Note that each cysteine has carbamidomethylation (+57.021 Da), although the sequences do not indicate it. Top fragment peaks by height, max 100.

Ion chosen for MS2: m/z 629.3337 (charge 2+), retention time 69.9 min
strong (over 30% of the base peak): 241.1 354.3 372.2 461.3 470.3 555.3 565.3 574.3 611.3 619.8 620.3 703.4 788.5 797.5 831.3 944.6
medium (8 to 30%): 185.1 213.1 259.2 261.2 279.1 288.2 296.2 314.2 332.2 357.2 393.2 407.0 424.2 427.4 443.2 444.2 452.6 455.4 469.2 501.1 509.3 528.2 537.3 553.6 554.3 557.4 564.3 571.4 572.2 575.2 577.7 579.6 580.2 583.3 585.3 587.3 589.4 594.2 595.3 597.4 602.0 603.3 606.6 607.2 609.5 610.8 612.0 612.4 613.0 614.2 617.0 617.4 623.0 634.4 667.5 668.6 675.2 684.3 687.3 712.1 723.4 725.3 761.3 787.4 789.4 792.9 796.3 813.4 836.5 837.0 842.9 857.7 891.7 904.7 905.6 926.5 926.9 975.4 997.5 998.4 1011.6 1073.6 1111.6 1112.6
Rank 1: ALELQEIEANK
Probability: 99%
Monoisotopic mass: 1256.6612 Da | Error: -6.7 ppm | Share of listed intensity explained: 34% | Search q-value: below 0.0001 | Source protein: Pre-mRNA-splicing factor RBM22 (AB1Y20_009276, A0AB34K1M0)
What each peak is: 185.1 = b2, 261.2 = y2, 296.2 = b3-H2O, 314.2 = b3, 332.2 = y3, 427.4 = b4, 461.3 = y4, 537.3 = b5-H2O or y9++, 555.3 = b5, 574.3 = y5, 575.2 = y5 isotope, 620.3 = precursor-H2O++, 703.4 = y6, 797.5 = b7, 813.4 = y7-H2O, 831.3 = y7, 926.5 = b8, 944.6 = y8, 997.5 = b9, 1073.6 = y9, 1111.6 = b10

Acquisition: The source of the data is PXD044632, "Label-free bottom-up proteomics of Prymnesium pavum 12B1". Species of origin: Prymnesium parvum. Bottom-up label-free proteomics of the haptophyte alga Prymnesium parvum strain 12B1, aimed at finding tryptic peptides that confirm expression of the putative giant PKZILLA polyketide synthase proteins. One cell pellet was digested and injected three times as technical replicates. The peptides result from digestion with trypsin. Acquisition: CID on Orbitrap Fusion. Low-resolution MS/MS; allow 0.5 m/z on fragment masses.